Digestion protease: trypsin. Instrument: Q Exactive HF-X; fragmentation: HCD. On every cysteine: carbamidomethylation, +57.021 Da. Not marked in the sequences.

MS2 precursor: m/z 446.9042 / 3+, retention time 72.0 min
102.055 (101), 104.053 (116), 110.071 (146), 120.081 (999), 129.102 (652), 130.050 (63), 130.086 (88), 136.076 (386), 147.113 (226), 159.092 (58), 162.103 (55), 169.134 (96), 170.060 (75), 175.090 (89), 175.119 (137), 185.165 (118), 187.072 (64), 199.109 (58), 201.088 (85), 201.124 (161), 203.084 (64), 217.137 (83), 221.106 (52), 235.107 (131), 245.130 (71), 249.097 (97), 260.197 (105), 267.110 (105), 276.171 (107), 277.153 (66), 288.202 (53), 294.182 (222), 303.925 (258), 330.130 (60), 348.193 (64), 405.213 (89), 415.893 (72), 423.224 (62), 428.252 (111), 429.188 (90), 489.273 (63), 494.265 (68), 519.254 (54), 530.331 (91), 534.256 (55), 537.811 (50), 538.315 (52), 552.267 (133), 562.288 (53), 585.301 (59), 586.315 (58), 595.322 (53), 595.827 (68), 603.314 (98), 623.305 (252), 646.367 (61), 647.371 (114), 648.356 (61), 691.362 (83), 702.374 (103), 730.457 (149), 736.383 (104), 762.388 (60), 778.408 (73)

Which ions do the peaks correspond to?
147.113 -> y1, 294.182 -> y2, 423.224 -> y3, 552.267 -> y4, 623.305 -> y5, 736.383 -> y6, 276.171 -> b2, 603.314 -> b5, 129.102 -> y1-H2O, 130.086 -> y1-NH3, 277.153 -> y2-NH3, 405.213 -> y3-H2O, 534.256 -> y4-H2O, 585.301 -> b5-H2O, 330.130 -> int AEE, 102.055 -> imm. E, 120.081 -> imm. F

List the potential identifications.
  FKTPELAEEFK	99%